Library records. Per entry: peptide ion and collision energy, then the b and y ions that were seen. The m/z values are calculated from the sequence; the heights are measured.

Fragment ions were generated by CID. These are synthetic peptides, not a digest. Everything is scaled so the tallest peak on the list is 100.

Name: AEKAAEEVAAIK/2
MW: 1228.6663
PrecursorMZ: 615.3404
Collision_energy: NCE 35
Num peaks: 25
260.197 5 y2
300.653 1 b6^2
315.695 1 y6^2
365.174 1 b7^2
400.219 30 b4
402.271 10 y4
414.709 1 b8^2
415.735 1 y8^2
471.256 12 b5
485.746 1 b10^2
501.340 12 y5
542.288 1 b11^2
579.822 5 y11^2
600.299 5 b6
630.382 22 y6
729.341 4 b7
759.425 35 y7
828.410 6 b8
830.462 89 y8
899.447 7 b9
901.499 100 y9
970.484 17 b10
1029.594 14 y10
1083.568 17 b11
1158.636 1 y11

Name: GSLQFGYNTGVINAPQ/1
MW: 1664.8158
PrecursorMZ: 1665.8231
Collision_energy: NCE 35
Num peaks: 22
533.272 1 b5
542.293 1 y5
590.293 1 b6
641.362 1 y6
698.383 1 y7
753.357 2 b7
799.431 3 y8
867.400 3 b8
913.474 6 y9
968.447 4 b9
1025.469 2 b10
1076.537 3 y10
1124.537 14 b11
1133.559 4 y11
1237.621 20 b12
1280.627 5 y12
1351.664 14 b13
1408.686 4 y13
1422.701 100 b14
1519.754 5 b15
1521.770 2 y14
1608.802 1 y15

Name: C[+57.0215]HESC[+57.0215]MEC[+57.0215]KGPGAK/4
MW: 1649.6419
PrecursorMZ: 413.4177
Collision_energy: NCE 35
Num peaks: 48
138.089 1 y3^2
147.113 2 y1
149.552 1 b2^2
186.452 2 y6^3
186.616 2 y4^2
214.073 1 b3^2
215.126 2 y5^2
218.150 1 y2
239.795 2 y7^3
257.589 10 b4^2
275.171 4 y3
279.174 4 y6^2
282.809 6 y8^3
298.097 4 b2
326.490 16 y9^3
337.605 11 b5^2
359.189 48 y7^2
372.224 10 y4
379.833 15 y10^3
403.125 10 b6^2
408.844 3 y11^3
423.711 26 y8^2
427.139 5 b3
427.149 5 b10^3
429.246 14 y5
451.858 2 y12^3
459.500 3 b11^3
467.646 7 b7^2
478.507 3 b12^3
489.231 100 y9^2
502.186 10 b13^3
514.171 9 b4
547.662 3 b8^2
557.341 3 y6
569.246 12 y10^2
611.709 2 b9^2
612.762 2 y11^2
640.220 3 b10^2
674.202 17 b5
677.283 1 y12^2
688.746 1 b11^2
717.257 1 b12^2
717.371 1 y7
752.775 1 b13^2
805.243 2 b6
846.414 1 y8
934.285 1 b7
1094.316 1 b8

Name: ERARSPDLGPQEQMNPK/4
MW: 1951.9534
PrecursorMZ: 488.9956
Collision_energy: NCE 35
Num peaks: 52
143.579 1 b2^2
147.113 2 y1
179.098 1 b3^2
233.130 1 b6^3
244.166 28 y2
245.128 5 y4^2
257.148 1 b4^2
271.472 1 b7^3
286.151 2 b2
300.664 3 b5^2
309.157 8 y5^2
309.167 8 b8^3
328.174 3 b9^3
349.191 1 b6^2
357.188 4 b3
358.208 16 y3
360.525 6 b10^3
373.679 8 y6^2
403.211 92 b11^3
406.704 16 b7^2
437.708 7 y7^2
446.225 100 b12^3
463.246 9 b8^2
486.234 1 y8^2
488.911 1 b13^3
491.757 10 b9^2
513.289 5 b4
514.745 2 y9^2
532.591 10 b14^3
532.931 10 y14^3
540.283 16 b10^2
556.611 2 y15^3
571.287 16 y10^2
600.321 13 b5
604.313 98 b11^2
608.644 6 y16^3
617.308 44 y5
668.834 32 b12^2
677.327 4 y12^2
697.374 2 b6
720.843 1 y13^2
732.863 17 b13^2
746.350 36 y6
798.383 2 b14^2
798.894 2 y14^2
812.401 1 b7
834.412 1 y15^2
855.405 1 b15^2
874.409 1 y7
912.463 1 y16^2
925.485 1 b8
971.461 1 y8

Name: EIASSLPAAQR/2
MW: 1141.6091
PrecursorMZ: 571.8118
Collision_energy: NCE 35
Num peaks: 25
175.119 1 y1
243.134 4 b2
271.656 1 y5^2
303.178 3 y2
314.171 3 b3
328.198 1 y6^2
371.714 1 y7^2
374.215 3 y3
401.203 2 b4
415.230 2 y8^2
445.252 2 y4
450.749 4 y9^2
488.235 3 b5
507.291 1 y10^2
542.305 100 y5
601.319 15 b6
655.389 14 y6
698.372 1 b7
742.421 13 y7
769.409 1 b8
829.453 10 y8
840.446 1 b9
900.490 14 y9
968.505 1 b10
1013.574 1 y10

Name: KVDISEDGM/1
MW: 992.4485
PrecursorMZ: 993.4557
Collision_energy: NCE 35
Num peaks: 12
322.107 1 y3
343.198 4 b3
451.149 1 y4
456.282 12 b4
538.181 5 y5
543.314 5 b5
651.265 8 y6
672.356 20 b6
766.292 4 y7
787.383 100 b7
844.405 13 b8
865.361 4 y8